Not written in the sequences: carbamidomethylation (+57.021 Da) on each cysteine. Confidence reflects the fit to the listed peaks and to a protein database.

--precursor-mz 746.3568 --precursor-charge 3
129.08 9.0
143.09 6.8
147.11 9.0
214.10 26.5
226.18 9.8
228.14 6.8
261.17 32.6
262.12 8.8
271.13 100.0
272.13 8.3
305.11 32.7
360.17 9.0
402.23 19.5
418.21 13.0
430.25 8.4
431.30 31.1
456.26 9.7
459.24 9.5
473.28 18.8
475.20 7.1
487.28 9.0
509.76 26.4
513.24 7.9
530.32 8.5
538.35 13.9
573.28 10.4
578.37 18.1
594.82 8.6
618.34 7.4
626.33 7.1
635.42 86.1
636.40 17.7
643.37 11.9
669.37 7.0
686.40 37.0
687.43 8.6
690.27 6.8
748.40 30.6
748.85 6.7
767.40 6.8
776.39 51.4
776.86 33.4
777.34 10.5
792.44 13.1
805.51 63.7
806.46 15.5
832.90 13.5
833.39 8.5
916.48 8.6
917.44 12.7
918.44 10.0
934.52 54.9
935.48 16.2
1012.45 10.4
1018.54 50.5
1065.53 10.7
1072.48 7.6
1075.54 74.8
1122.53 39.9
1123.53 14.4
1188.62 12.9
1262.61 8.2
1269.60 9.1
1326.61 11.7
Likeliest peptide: (carb)-GIGMGNIGPAGM(ox)GMEGIGFGINK [75%]
Observed mass: 2236.049 Da
Ions assigned:
129.08	y1-H2O
147.11	y1
214.10	b2
261.17	y2
271.13	b3
402.23	b4
431.30	y4
456.26	b10 2+
459.24	b5
573.28	b6
578.37	y5
618.34	y6-NH3
626.33	y12-H2O 2+
635.42	y6
636.40	y6 13C
643.37	b14-H2O 2+
669.37	b7-NH3
686.40	b7
687.43	b7 13C
690.27	y14-H2O 2+
748.40	y7
767.40	y16-H2O 2+
776.39	y16 2+
805.51	y8
806.46	y8 13C
832.90	y17 2+
916.48	y9-H2O
917.44	y9-NH3
934.52	y9
935.48	y9 13C
1012.45	y21 2+
1065.53	y10
1122.53	y11
1123.53	y11 13C
1269.60	y12
1326.61	y13

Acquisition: The material is from Homo sapiens. The proteins underwent trypsin digestion. The instrument was Orbitrap Fusion Lumos, and the fragmentation method was HCD. Expect fragment mass errors of up to 0.5 m/z.